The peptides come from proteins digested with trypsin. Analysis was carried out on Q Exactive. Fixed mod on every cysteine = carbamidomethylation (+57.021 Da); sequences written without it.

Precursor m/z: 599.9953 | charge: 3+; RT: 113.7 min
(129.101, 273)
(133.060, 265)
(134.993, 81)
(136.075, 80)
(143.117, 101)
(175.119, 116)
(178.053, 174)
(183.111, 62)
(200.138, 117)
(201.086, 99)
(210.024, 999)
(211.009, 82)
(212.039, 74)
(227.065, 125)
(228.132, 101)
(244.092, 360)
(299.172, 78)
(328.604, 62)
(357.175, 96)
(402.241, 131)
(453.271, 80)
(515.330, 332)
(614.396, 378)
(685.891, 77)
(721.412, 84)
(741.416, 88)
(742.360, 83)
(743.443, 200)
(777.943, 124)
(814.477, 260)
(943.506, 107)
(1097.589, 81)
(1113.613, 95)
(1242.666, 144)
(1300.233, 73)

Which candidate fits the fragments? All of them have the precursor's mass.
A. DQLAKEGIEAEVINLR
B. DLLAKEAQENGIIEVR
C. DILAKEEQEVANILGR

Candidate A, DQLAKEGIEAEVINLR. Matching the b and y ions to the spectrum gives 15 for A, 2 for B and 1 for C.

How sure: firm
Ions assigned: 175.12 [y1]; 200.14 [AK internal]; 201.09 [EA internal]; 227.07 [b2-NH3]; 228.13 [IN internal]; 244.09 [b2]; 357.18 [b3]; 402.24 [y3]; 515.33 [y4]; 614.40 [y5]; 685.89 [y12^2+]; 721.41 [y13^2+]; 742.36 [b7]; 743.44 [y6]; 777.94 [y14^2+]; 814.48 [y7]; 943.51 [y8]; 1113.61 [y10]; 1242.67 [y11]